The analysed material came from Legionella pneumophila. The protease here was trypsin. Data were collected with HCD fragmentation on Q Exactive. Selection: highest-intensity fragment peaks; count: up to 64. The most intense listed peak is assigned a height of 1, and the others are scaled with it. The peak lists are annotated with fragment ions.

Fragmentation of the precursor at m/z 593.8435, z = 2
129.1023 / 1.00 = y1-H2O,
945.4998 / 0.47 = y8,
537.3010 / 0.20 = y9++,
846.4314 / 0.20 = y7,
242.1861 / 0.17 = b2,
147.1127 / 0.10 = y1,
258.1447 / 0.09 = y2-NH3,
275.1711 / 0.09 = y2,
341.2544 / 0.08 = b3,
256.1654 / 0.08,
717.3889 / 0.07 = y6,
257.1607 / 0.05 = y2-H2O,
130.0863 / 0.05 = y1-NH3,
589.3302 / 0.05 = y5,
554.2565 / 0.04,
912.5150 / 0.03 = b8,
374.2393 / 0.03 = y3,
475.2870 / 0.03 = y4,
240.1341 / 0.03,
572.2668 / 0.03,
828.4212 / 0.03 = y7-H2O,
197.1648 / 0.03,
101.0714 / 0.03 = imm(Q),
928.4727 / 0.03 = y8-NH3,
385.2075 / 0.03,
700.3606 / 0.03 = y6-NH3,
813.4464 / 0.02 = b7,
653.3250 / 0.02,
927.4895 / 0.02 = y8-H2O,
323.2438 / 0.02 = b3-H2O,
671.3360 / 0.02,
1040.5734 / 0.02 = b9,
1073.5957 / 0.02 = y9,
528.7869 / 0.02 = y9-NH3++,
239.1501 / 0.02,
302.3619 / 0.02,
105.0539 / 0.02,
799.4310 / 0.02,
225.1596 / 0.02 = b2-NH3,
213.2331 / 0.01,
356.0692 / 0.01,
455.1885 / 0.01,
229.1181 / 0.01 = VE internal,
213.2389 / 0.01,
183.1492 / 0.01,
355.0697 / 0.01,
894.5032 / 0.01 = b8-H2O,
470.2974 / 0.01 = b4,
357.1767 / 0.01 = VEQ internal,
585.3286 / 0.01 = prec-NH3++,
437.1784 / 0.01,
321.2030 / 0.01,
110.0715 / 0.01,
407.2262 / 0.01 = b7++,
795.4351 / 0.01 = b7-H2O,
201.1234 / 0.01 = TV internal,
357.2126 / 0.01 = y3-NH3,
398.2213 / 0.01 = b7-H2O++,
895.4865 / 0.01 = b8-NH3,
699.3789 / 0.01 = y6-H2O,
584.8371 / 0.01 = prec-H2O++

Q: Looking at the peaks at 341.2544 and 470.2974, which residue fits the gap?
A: A difference of 129.0430 is observed; it matches glutamate (E), residue mass 129.0426.

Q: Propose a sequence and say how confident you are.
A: IKVEQNTVQK (prob. 99%)

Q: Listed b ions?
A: b2, b3, b4, b7, b8 and b9.

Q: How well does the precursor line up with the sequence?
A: Referenced to the computed m/z of 593.8431, the error is +0.6 ppm.